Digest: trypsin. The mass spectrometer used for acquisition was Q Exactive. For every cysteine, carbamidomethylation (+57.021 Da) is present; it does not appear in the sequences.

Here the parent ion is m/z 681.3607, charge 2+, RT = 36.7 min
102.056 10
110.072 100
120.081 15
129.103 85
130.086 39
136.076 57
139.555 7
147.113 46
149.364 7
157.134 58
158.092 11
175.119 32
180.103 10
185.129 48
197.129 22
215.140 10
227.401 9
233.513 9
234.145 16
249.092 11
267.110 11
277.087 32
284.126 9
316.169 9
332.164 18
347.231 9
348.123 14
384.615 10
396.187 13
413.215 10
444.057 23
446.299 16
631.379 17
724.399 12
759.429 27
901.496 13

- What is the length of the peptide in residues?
  Residue count: 14.

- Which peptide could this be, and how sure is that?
  AIM(+15.99)EAAGAANVLSK - 99%

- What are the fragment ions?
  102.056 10 imm(E)
110.072 100 ?
120.081 15 ?
129.103 85 y1-H2O
130.086 39 y1-NH3
136.076 57 ?
139.555 7 ?
147.113 46 y1
149.364 7 ?
157.134 58 a2
158.092 11 ?
175.119 32 ?
180.103 10 ?
185.129 48 b2
197.129 22 ?
215.140 10 ?
227.401 9 ?
233.513 9 ?
234.145 16 y2
249.092 11 ?
267.110 11 ?
277.087 32 ?
284.126 9 ?
316.169 9 ?
332.164 18 b3
347.231 9 y3
348.123 14 internal M(+15.99)EA
384.615 10 ?
396.187 13 ?
413.215 10 ?
444.057 23 ?
446.299 16 y4
631.379 17 y6
724.399 12 ?
759.429 27 y8
901.496 13 ?

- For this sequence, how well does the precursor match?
  The theoretical value, m/z 681.3583, yields a relative error of +3.5 ppm.

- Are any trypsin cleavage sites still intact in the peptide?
  No missed cleavages.

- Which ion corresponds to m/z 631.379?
  Peak at m/z 631.379, assigned y6: the last 6 residues (ANVLSK), charge 1+.